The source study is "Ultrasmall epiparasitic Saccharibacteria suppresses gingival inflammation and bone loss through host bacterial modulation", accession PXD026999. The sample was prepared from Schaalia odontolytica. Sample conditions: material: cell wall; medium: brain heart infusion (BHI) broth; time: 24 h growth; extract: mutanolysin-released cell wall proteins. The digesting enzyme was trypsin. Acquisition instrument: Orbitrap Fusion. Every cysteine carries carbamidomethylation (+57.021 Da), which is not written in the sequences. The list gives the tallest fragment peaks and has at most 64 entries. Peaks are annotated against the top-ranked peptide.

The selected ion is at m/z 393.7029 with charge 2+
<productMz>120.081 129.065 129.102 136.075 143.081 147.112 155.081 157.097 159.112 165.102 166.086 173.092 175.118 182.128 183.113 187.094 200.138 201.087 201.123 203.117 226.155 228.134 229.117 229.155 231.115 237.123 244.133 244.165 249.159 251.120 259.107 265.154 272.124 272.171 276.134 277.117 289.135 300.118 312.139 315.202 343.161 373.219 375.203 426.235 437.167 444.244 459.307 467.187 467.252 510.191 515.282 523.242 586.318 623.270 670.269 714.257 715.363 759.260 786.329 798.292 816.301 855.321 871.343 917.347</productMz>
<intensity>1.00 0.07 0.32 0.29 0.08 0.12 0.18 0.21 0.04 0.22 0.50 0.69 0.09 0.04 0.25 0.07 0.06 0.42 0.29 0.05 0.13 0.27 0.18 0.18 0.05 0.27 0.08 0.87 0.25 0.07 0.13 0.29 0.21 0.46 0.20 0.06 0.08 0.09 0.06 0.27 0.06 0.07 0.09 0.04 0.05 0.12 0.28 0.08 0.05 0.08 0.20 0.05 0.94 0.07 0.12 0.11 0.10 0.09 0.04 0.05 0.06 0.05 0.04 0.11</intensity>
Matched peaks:
129.10: y1-H2O
147.11: y1
173.09: a2
201.09: b2
226.16: y2-H2O
244.17: y2
272.12: b3
315.20: y3
343.16: b4
426.24: y4-H2O
444.24: y4
515.28: y5
586.32: y6
715.36: y7
Peptide candidates:
1. AEAAEAPK (99%)
PTMs: none; Chemical formula: C33H55N9O13; Matched intensity: 37%; Protein match: Small ribosomal subunit protein uS2 (rpsB, A0A0V8RT35); Organism: Schaalia odontolytica; Neutral mass: 785.391 Da; Peptide ends: one end was not made by the enzyme; Order taken from the database: none